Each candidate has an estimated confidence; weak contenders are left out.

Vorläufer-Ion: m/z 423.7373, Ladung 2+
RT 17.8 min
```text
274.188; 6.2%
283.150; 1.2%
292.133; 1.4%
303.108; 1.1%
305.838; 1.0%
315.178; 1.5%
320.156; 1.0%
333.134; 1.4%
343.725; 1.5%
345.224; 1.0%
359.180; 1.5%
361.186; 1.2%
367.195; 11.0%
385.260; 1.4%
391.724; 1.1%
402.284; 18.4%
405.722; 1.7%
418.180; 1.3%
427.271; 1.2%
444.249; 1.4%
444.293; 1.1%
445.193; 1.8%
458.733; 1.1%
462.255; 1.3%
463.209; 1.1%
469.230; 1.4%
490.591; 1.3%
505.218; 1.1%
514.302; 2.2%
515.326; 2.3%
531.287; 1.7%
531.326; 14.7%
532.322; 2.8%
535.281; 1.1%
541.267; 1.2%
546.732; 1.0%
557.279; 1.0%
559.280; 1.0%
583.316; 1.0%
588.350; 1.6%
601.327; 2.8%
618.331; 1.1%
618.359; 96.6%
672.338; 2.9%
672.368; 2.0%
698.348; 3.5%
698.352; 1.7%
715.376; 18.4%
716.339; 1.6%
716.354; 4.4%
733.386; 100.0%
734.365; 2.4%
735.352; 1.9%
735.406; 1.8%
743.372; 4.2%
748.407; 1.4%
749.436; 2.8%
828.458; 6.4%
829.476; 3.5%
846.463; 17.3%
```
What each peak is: 274.188 = y2 | 402.284 = y3 | 531.326 = y4 | 618.359 = y5 | 733.386 = y6 | 367.195 = y6++ | 445.193 = b4 | 385.260 = y3-NH3 | 514.302 = y4-NH3 | 601.327 = y5-NH3 | 715.376 = y6-H2O | 716.354 = y6-NH3 | 444.249 = internal SEKV
Matches: {"LDSEKVR": "very high"}
Modified residues: none | Calculated monoisotopic mass: 845.4607 Da | Precursor error: -0.7 ppm | Share of listed intensity explained: 74% | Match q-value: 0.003 | Neutral mass: 845.460 Da

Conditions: Sample source (organism): Chryseobacterium nematophagum. The proteins were cleaved with trypsin. The peptides were measured on timsTOF HT.